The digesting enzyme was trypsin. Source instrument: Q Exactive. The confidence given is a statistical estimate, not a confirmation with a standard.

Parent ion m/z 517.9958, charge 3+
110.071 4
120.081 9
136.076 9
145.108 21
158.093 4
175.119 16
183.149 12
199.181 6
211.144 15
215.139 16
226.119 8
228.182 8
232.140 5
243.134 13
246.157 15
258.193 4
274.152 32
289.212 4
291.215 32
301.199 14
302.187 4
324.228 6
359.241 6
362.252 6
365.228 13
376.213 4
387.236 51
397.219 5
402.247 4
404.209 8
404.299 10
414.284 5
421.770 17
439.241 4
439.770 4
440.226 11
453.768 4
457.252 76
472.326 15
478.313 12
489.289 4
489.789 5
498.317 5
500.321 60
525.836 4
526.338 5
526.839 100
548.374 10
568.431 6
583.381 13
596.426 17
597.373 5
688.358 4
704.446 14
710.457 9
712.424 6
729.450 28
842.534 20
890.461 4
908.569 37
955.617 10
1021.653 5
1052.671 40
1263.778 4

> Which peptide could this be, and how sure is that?
[iTRAQ4plex]-ELLPLIK[iTRAQ4plex]PQGR (confidence 99%)

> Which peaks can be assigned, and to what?
145.11 whole tag, 158.09 y1-NH3+, 175.12 y1+, 183.15 LP-CO internal, 211.14 LP internal, 226.12 PQ internal, 232.14 y2+, 246.16 a1+, 274.15 b1+, 324.23 LLP internal, 359.24 a2+, 365.23 y5++, 387.24 b2+, 421.77 y6++, 439.24 y4-H2O+, 440.23 y4-NH3+, 457.25 y4+, 472.33 a3+, 478.31 y7++, 498.32 K[iTRAQ4plex]PQ internal, 500.32 b3+, 526.84 y8++, 548.37 b7++, 583.38 y9++, 596.43 PLIK[iTRAQ4plex] internal, 597.37 b4+, 710.46 b5+, 712.42 y5-NH3+, 729.45 y5+, 842.53 y6+, 955.62 y7+, 1052.67 y8+

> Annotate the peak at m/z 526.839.
The ion observed at m/z 526.839 is y8++. It represents the last 8 residues (PLIKPQGR), charge 2+.